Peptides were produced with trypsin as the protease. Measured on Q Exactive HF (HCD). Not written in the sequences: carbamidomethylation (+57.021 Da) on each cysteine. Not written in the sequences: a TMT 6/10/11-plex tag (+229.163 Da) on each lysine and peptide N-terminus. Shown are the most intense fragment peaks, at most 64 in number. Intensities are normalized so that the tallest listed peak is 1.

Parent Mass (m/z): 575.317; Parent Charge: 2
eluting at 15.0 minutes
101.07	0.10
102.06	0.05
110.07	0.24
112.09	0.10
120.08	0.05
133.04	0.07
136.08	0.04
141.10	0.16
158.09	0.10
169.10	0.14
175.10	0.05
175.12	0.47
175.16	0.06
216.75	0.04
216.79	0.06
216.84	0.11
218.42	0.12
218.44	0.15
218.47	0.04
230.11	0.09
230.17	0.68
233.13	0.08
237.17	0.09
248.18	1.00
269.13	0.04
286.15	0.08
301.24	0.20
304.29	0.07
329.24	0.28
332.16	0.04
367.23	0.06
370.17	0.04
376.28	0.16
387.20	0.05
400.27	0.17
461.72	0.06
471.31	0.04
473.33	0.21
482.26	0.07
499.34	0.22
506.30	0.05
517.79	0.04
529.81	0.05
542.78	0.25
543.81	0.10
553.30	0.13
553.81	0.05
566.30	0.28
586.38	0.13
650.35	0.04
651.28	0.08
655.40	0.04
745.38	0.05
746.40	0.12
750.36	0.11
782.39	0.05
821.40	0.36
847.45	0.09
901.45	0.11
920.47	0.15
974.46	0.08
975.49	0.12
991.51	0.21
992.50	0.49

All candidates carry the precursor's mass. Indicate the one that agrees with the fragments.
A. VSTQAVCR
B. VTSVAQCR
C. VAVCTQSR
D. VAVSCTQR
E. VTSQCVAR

The answer is D. Looking at matched b and y ions, we get 3 for A, 3 for B, 7 for C, 10 for D and 3 for E.

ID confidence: 99%
What each peak is: 175.12: y1 +R, 651.28: y5, 750.36: y6 +V, 821.40: y7 +A, 329.24: b1 +V, 400.27: b2 +A, 499.34: b3 +V, 586.38: b4 +S, 746.40: b5 +C, 847.45: b6 +T, 158.09: y1-17, 286.15: y2-17, 387.20: y3-17, 301.24: a1, 566.30: prec-18^2, 101.07: immonium Q, 112.09: immonium R-17, 133.04: immonium C(cam), 230.17: tag ion